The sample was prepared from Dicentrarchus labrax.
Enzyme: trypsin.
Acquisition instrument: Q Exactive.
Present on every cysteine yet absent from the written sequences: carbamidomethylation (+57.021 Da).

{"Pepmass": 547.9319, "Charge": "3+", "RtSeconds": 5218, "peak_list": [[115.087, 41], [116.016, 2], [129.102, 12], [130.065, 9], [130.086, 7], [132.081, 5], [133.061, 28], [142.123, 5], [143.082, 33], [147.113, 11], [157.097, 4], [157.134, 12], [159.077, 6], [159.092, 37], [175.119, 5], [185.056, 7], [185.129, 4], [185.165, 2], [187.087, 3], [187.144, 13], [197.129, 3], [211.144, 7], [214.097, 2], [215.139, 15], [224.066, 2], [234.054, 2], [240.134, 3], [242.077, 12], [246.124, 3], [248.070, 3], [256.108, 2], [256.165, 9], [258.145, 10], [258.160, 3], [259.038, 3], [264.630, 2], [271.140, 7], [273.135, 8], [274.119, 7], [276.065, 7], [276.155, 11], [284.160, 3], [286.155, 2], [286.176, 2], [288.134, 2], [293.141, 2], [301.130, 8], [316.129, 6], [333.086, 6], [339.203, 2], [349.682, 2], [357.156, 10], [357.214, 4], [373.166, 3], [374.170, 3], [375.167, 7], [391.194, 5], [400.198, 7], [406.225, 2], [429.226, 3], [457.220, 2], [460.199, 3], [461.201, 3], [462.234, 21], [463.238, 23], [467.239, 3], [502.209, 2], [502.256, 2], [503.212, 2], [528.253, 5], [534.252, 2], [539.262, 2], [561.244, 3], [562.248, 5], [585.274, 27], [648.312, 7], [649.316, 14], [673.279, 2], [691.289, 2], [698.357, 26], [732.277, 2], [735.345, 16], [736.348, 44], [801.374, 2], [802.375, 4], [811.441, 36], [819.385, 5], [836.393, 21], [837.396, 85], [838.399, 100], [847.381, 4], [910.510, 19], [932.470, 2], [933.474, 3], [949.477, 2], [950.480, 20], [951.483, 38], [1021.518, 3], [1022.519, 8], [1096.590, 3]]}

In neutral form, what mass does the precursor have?
A neutral mass of 1640.774 Da follows from (m/z − 1.00728) × 3.

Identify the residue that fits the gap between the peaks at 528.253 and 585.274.
Gap of 57.021 observed, consistent with residue mass 57.021 for glycine (G).

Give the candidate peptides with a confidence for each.
DCGVNWVILGHSER
Reliability: 0.99

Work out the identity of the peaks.
y1	175.119
y3	391.194
y4	528.253
y4²⁺	264.630
y5	585.274
y5²⁺	293.141
y6	698.357
y6²⁺	349.682
y7	811.441
y7²⁺	406.225
y8	910.510
y9	1096.590
b2	276.065
b3	333.086
b6	732.277
y3-NH3	374.170
a2	248.070
immonium W	159.092

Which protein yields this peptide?
Triosephosphate isomerase (tpi1b, A0A8P4KHR7), residues 84 to 97.

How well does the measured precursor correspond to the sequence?
Compared with the calculated m/z (547.9316), the error amounts to +0.6 ppm.

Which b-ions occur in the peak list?
b2, b3 and b6.